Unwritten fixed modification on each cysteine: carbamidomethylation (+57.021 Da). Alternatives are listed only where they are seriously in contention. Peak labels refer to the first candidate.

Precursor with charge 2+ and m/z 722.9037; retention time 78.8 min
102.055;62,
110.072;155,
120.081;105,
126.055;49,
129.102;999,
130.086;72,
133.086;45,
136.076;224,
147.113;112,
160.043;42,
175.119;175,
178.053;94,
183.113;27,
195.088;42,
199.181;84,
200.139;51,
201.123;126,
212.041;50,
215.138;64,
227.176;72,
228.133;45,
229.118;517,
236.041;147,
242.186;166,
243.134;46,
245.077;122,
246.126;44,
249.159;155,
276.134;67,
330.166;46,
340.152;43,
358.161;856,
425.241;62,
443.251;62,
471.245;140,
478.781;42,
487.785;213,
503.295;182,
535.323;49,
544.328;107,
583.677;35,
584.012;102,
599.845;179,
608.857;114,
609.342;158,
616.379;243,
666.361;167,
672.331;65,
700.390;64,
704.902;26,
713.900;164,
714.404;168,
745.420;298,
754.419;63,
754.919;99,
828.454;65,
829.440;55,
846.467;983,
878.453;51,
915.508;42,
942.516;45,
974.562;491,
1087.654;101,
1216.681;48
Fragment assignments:
mz,ion
175.119,y1
503.295,y4
616.379,y5
745.420,y6
846.467,y7
974.562,y8
487.785,y8++
1087.654,y9
544.328,y9++
1216.681,y10
666.361,y11++
229.118,b2
358.161,b3
471.245,b4
700.390,b6
942.516,b8
828.454,y7-H2O
478.781,y8-H2O++
535.323,y9-H2O++
599.845,y10-H2O++
340.152,b3-H2O
201.123,a2
330.166,a3
443.251,a4
713.900,precursor-H2O++
215.138,internal EL-CO
242.186,internal LK
243.134,internal EL
245.077,internal DE
102.055,immonium E
714.404,precursor-H2O++ isotope
Candidate sequences:
1. LDELKTELSQLR [0.99]
Modifications: none
Elemental formula: C62H109N17O22
Monoisotopic mass: 1443.7933 Da
Precursor mass error: -0.3 ppm
Share of listed intensity explained: 63%
Bonds covered: 9 of 11
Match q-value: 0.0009
Observed mass: 1443.793 Da
Termini: one end was not made by the enzyme

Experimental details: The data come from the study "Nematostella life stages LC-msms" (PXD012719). Sampled organism(s): Nematostella vectensis. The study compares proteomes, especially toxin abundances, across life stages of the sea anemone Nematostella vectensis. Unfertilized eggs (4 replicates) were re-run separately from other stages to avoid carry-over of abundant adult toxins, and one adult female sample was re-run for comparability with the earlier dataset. Protease used: trypsin. Note that the data were acquired on Q Exactive with HCD fragmentation.